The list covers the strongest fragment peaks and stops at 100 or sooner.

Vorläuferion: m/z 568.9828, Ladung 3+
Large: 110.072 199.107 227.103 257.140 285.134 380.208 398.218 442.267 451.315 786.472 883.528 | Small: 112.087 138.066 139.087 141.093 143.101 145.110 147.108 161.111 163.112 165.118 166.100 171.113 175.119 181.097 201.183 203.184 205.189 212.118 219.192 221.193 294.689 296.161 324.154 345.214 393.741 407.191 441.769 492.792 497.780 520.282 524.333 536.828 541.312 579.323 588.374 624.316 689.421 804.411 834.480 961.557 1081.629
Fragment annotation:
* 451.32 = y1 +K(itraq8)
* 588.37 = y2 +H
* 294.69 = y2^2+
* 689.42 = y3 +T
* 345.21 = y3^2+
* 786.47 = y4 +P
* 393.74 = y4^2+
* 883.53 = y5 +P
* 442.27 = y5^2+
* 492.79 = y6^2+ +T
* 1081.63 = y7 +P
* 541.31 = y7^2+
* 285.13 = b2 +HF
* 398.22 = b3 +I
* 624.32 = b5 +PE
* 380.21 = b3-H2O
* 804.41 = b7-H2O
* 257.14 = a2
* 171.11 = int. PT-CO
* 181.10 = int. PT-H2O
* 199.11 = int. PT
* 227.10 = int. PE
* 296.16 = int. PTP
* 324.15 = int. PEP
* 110.07 = Imm-H
Shortlist:
1) HFIPEPTPPTHK(itraq8) (0.99)
Elemental formula: C73[13C]7H121N20[15N]O20 | Calculated mass: 1703.9302 Da | Matched intensity: 82% | Backbone bonds with an ion: 9 of 11 | Protein: Calpastatin (CAST, A0A140DPC0) | Observed mass: 1703.927 Da

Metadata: Species of origin: Ctenopharyngodon idella. The proteins underwent trypsin digestion. The experiment used Q Exactive as its mass spectrometer.